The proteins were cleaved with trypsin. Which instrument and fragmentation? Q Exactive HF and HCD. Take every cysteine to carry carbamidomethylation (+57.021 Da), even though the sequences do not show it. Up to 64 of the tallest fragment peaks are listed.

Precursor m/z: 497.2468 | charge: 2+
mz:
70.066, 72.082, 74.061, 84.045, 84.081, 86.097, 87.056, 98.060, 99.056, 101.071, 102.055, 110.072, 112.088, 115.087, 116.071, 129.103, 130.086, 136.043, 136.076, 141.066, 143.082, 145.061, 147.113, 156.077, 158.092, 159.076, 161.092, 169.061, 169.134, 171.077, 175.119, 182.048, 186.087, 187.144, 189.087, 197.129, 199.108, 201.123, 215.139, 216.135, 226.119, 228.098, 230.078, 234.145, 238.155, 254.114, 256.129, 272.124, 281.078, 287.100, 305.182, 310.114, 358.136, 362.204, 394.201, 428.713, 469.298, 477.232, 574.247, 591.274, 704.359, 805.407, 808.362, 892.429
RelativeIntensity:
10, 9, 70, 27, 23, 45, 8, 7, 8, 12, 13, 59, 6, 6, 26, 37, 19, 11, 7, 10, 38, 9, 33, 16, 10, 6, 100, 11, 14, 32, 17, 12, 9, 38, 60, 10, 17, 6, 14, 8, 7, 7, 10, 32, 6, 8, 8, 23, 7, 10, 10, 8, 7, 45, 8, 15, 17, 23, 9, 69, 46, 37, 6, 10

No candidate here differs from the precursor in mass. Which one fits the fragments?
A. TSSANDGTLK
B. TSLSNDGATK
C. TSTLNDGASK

Chosen: C (TSTLNDGASK).

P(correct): 99%
Explained peaks:
* 74.061 = a1+
* 84.081 = Imm-K-NH3
* 86.097 = Imm-L/I
* 87.056 = Imm-N
* 129.103 = y1-H2O+
* 130.086 = y1-NH3+
* 141.066 = int(AS-H2O)
* 147.113 = y1+
* 159.076 = int(AS)
* 161.092 = a2+
* 171.077 = b2-H2O+
* 187.144 = int(TL-CO)
* 189.087 = b2+
* 197.129 = int(TL-H2O)
* 215.139 = int(TL)
* 216.135 = y2-H2O+
* 230.078 = int(ND)
* 234.145 = y2+
* 272.124 = b3-H2O+
* 287.100 = int(NDG)
* 305.182 = y3+
* 358.136 = int(NDGA)
* 362.204 = y4+
* 394.201 = y8-H2O++
* 477.232 = y5+
* 574.247 = y6-NH3+
* 591.274 = y6+
* 704.359 = y7+
* 805.407 = y8+